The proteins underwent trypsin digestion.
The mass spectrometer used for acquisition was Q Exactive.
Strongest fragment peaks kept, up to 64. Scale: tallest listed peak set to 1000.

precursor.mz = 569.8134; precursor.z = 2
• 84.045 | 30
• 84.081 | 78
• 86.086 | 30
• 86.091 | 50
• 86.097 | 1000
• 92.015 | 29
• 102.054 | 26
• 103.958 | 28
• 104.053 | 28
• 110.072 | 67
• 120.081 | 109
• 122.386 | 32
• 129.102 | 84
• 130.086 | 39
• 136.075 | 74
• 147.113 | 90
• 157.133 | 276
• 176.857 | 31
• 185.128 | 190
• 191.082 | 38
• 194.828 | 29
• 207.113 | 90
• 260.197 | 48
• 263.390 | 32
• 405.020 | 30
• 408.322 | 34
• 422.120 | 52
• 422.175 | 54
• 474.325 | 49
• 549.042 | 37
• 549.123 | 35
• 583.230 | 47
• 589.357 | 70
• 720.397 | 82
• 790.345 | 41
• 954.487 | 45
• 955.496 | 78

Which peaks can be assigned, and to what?
147.113 [y1] | 260.197 [y2] | 474.325 [y4] | 589.357 [y5] | 720.397 [y6] | 954.487 [y8] | 185.128 [b2] | 129.102 [y1-H2O] | 130.086 [y1-NH3] | 157.133 [a2] | 84.081 [immonium K-NH3] | 86.097 [immonium L/I] | 104.053 [immonium M] | 120.081 [immonium F]

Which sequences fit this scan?
LASFMDTIIK
Estimated probability: 99%

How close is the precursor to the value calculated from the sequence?
With a calculated m/z of 569.8125, the error comes to +1.6 ppm.

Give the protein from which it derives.
4a-hydroxytetrahydrobiopterin dehydratase (LOC103505248, Q0PXW3), residues 130 to 139.